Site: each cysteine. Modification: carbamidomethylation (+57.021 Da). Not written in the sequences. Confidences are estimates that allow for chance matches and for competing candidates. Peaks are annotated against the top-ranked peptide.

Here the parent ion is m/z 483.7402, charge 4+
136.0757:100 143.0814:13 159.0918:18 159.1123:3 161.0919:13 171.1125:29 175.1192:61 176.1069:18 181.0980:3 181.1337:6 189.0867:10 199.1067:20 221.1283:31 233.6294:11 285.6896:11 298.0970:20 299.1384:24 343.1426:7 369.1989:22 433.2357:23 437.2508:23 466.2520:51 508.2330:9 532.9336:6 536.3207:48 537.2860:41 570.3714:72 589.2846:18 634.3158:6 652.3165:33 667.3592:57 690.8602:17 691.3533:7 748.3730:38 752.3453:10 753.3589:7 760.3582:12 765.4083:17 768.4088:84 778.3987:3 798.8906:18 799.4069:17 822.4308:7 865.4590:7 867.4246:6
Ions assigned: y5+ = 570.3714; y1+ = 175.1192; y12++ = 748.3730; y13++ = 798.8906; y11++ = 690.8602; a2+ = 161.0919; y5++ = 285.6896; b2+ = 189.0867; y10++ = 634.3158; y13+++ = 532.9336
Best match: STFTDIERDHCPGLKR (90%)
Formula: C81H130N26O27S | Precursor error: -0.1 ppm | Explained intensity: 24% | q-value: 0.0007 | Neutral mass: 1930.932 Da
Probably mixed in: YYCTVIDAPGHR (3+, m/z 484.56): y3+ = 369.1989; y4+ = 466.2520; y5+ = 537.2860; y6+ = 652.3165

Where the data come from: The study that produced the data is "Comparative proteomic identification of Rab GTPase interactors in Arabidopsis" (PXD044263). Species: Arabidopsis thaliana. Conditions of this sample: strain: Col-0; material: roots; treatment: naphthyl acetic acid; dose: 5 µM; time: 3 days after treatment (17 days growth); medium: 0.3x Murashige and Skoog, 1% sucrose, liquid; extract: anti-GFP co-immunoprecipitation of crosslinked microsomes. Digestion: trypsin. Spectra were acquired on Q Exactive.